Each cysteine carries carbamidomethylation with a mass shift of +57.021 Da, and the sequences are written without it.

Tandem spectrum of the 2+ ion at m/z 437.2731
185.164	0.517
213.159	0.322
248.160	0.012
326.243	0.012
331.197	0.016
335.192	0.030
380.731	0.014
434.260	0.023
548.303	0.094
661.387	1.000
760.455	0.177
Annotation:
248.16 → y2 +TK
335.19 → y3 +S
434.26 → y4 +V
548.30 → y5 +N
661.39 → y6 +L
331.20 → y6++
760.46 → y7 +V
380.73 → y7++
213.16 → b2 +IV
326.24 → b3 +L
185.16 → a2
Best match: IVLNVSTK (99%)
Modified residues: none
Molecular formula: C39H72N10O12
Error: -1.7 ppm
Cleavages seen: 6 of 7
Observed mass: 872.532 Da

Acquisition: Spectra were acquired by HCD fragmentation. Sample: chemically synthesised peptides.